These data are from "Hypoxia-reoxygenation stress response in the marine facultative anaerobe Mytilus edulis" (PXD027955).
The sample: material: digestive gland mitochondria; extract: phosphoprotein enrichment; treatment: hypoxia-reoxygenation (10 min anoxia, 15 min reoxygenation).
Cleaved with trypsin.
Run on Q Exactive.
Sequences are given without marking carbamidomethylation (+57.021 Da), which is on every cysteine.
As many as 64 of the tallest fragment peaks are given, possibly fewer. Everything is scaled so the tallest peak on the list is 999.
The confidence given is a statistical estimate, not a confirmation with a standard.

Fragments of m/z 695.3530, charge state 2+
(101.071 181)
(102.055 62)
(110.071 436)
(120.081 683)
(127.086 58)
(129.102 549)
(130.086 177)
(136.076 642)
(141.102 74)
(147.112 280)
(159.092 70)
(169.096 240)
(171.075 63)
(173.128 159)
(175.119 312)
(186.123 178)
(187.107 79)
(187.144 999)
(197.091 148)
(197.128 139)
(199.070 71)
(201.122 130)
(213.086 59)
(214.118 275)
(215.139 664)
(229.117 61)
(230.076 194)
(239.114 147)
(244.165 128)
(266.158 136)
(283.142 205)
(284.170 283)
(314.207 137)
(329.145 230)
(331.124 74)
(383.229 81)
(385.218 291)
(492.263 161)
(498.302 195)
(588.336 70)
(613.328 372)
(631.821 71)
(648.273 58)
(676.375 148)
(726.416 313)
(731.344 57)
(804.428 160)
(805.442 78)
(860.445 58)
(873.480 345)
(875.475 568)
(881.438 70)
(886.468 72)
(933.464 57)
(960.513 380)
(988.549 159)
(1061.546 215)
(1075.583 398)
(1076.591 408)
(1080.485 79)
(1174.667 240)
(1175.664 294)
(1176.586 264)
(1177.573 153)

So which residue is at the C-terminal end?
It is lysine (K).

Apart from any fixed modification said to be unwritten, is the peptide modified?
None to report.

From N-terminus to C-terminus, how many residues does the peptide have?
Residue count: 12.

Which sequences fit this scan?
VNDTSFIDITHK (0.99)

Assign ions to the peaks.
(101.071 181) ?
(102.055 62) ?
(110.071 436) immonium H
(120.081 683) immonium F
(127.086 58) ?
(129.102 549) y(1)-H2O
(130.086 177) y(1)-NH3
(136.076 642) ?
(141.102 74) ?
(147.112 280) y(1)
(159.092 70) ?
(169.096 240) ?
(171.075 63) ?
(173.128 159) ?
(175.119 312) ?
(186.123 178) a(2)
(187.107 79) ?
(187.144 999) ?
(197.091 148) b(2)-NH3
(197.128 139) ?
(199.070 71) ?
(201.122 130) ?
(213.086 59) ?
(214.118 275) b(2)
(215.139 664) ?
(229.117 61) ?
(230.076 194) ?
(239.114 147) ?
(244.165 128) ?
(266.158 136) y(2)-H2O
(283.142 205) ?
(284.170 283) y(2)
(314.207 137) ?
(329.145 230) b(3)
(331.124 74) internal-NDT
(383.229 81) ?
(385.218 291) y(3)
(492.263 161) ?
(498.302 195) y(4)
(588.336 70) ?
(613.328 372) y(5)
(631.821 71) ?
(648.273 58) ?
(676.375 148) ?
(726.416 313) y(6)
(731.344 57) ?
(804.428 160) ?
(805.442 78) ?
(860.445 58) ?
(873.480 345) y(7)
(875.475 568) ?
(881.438 70) ?
(886.468 72) ?
(933.464 57) ?
(960.513 380) y(8)
(988.549 159) ?
(1061.546 215) ?
(1075.583 398) ?
(1076.591 408) ?
(1080.485 79) ?
(1174.667 240) ?
(1175.664 294) ?
(1176.586 264) y(10)
(1177.573 153) ?

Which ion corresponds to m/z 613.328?
At m/z 613.328: y(5), corresponding to the last 5 residues (DITHK), charge 1+.